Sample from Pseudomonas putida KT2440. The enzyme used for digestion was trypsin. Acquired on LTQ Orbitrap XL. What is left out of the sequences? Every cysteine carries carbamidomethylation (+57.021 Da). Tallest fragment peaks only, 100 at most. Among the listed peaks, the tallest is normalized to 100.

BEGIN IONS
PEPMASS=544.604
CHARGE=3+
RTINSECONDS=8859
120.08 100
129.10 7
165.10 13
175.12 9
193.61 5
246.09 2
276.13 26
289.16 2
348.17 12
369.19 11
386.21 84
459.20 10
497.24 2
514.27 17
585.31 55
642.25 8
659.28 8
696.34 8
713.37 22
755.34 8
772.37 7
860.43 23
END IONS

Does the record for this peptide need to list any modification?
No, none.

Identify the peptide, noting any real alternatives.
MNANDLIFQAQPGGR
Estimated probability: 99%

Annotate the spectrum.
imm. F at 120.08; y4 at 386.21; y6 at 585.31; internal FQ at 276.13; y8 at 860.43; y7 at 713.37; y5 at 514.27; y4-NH3 at 369.19; y1 at 175.12; b6 at 659.28; b6-NH3 at 642.25; b7-NH3 at 755.34; y7-NH3 at 696.34; b7 at 772.37; y4²⁺ at 193.61; y5-NH3 at 497.24; y3 at 289.16; b2 at 246.09

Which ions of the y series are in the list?
y1, y3, y4, y5, y6, y7 and y8.

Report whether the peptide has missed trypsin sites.
None were missed.

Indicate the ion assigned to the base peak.
Ion imm. F is the peak at m/z 120.08: the immonium ion of phenylalanine.